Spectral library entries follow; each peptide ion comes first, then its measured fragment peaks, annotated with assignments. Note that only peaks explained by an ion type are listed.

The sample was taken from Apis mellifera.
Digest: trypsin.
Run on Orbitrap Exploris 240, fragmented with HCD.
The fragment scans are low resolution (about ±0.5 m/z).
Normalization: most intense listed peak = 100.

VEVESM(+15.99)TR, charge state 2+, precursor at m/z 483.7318
	175.2  10.2 [y(1)]
	201.2  100.0 [a(2)]
	211.2  4.0 [b(2)-H2O]
	229.2  69.4 [b(2)]
	276.2  6.1 [y(2)]
	328.3  5.6 [b(3)]
	423.2  3.6 [y(3)]
	510.2  20.3 [y(4)]
	511.2  6.1 [y(4) M+1]
	621.3  4.5 [y(5)-H2O]
	639.4  29.6 [y(5)]
	640.3  9.2 [y(5) M+1]
	738.4  39.5 [y(6)]
	739.4  10.9 [y(6) M+1]
	867.4  5.9 [y(7)]
	868.5  3.2 [y(7) M+1]
Reliability: 0.99

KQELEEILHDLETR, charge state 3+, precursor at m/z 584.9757
	175.2  24.2 [y(1)]
	229.2  11.7 [a(2)]
	239.2  14.5 [b(2)-H2O]
	240.2  28.1 [b(2)-NH3]
	257.3  13.1 [b(2)]
	258.2  21.6 [y(2)-H2O]
	259.2  30.6 [y(2)-NH3]
	276.3  70.1 [y(2)]
	369.3  12.3 [b(3)-NH3]
	385.8  48.1 [y(6)++]
	386.3  20.2 [b(3)]
	405.3  12.1 [y(3)]
	442.3  10.4 [y(7)++]
	482.3  9.9 [b(4)-NH3]
	483.3  16.2 [b(8)-H2O++]
	518.4  58.1 [y(4)]
	519.4  16.0 [y(4) M+1]
	628.4  15.0 [b(5)]
	633.4  89.1 [y(5)]
	634.4  27.7 [y(5) M+1]
	757.5  24.8 [b(6)]
	758.5  11.9 [b(6) M+1]
	770.5  100.0 [y(6)]
	771.4  37.4 [y(6) M+1]
	870.5  17.1 [b(7)]
	883.5  53.8 [y(7)]
	884.5  28.6 [y(7) M+1]
	996.6  20.6 [y(8)]
	997.7  10.2 [y(8) M+1]
	1125.8  16.7 [y(9)]
	1126.7  10.6 [y(9) M+1]
	1254.7  11.7 [y(10)]
	1255.7  10.9 [y(10) M+1]
Reliability: 0.99

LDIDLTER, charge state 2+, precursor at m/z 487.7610
	157.2  29.0 [y(1)-H2O]
	175.2  59.5 [y(1)]
	201.2  67.1 [a(2)]
	229.2  60.3 [b(2)]
	287.2  9.9 [y(2)-NH3]
	304.2  8.3 [y(2)]
	342.2  7.9 [b(3)]
	405.3  27.6 [y(3)]
	457.3  7.6 [b(4)]
	500.3  6.2 [y(4)-H2O]
	518.4  82.8 [y(4)]
	519.4  19.4 [y(4) M+1]
	615.4  7.5 [y(5)-H2O]
	633.4  100.0 [y(5)]
	634.4  25.9 [y(5) M+1]
	746.5  72.3 [y(6)]
	747.4  28.4 [y(6) M+1]
	861.5  59.8 [y(7)]
	862.5  25.1 [y(7) M+1]
Reliability: 0.99

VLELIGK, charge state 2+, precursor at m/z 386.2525
	86.3  100.0 [Imm-L/I]
	147.2  27.0 [y(1)]
	185.3  24.9 [a(2)]
	204.3  20.5 [y(2)]
	213.2  12.4 [b(2)]
	317.3  12.3 [y(3)]
Reliability: 0.95